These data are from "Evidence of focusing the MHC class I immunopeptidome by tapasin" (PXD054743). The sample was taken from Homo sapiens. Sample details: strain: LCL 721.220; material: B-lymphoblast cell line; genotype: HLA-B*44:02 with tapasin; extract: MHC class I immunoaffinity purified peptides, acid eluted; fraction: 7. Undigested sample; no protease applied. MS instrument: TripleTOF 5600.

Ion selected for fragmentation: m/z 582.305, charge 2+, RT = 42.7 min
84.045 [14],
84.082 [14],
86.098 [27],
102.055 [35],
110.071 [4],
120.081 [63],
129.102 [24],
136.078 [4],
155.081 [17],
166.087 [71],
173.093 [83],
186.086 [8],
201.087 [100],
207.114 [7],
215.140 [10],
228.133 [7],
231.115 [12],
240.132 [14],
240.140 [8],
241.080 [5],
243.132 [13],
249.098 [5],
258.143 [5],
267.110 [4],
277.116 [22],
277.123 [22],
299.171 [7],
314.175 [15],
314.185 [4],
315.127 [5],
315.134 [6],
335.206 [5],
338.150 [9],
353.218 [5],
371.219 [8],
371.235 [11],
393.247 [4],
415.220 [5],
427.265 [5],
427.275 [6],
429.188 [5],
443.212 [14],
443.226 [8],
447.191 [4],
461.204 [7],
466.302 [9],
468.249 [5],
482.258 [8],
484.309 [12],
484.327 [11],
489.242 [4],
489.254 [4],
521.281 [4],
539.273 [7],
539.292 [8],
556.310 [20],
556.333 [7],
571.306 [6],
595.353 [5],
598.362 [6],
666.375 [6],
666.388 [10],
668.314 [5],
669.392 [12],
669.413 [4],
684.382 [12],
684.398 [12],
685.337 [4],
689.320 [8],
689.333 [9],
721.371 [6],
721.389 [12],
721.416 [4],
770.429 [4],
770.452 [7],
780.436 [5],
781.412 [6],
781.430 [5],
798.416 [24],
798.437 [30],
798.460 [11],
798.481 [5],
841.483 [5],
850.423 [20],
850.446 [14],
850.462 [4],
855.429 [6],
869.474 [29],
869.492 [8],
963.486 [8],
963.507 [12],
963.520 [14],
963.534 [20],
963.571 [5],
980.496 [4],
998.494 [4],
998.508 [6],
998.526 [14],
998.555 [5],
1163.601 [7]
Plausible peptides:
#1 AELEKINAEF: 99%
Elemental formula: C52H82N12O18 | Calculated mass: 1162.5870 Da | Bond coverage: 8 of 9 | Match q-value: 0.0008 | Protein's organism: Homo sapiens | Order not fixed by the main ion series: A1-E2
Ions assigned: 166.087 y1, 721.389 y6, 850.423 y7, 963.520 y8, 482.258 y8++, 201.087 b2, 314.175 b3, 443.212 b4, 571.306 b5, 684.398 b6, 798.437 b7, 869.474 b8, 998.508 b9, 277.116 y2-H2O, 666.388 b6-H2O, 780.436 b7-H2O, 781.412 b7-NH3, 980.496 b9-H2O, 173.093 a2, 415.220 a4, 841.483 a8, 1163.601 p, 186.086 int. NA, 215.140 int. EL-CO, 228.133 int. IN, 243.132 int. EL, 258.143 int. EK, 299.171 int. INA, 427.265 int. KINA, 84.045 E-H2O immonium, 84.082 K-NH3 immonium, 86.098 L/I immonium, 102.055 E immonium, 120.081 F immonium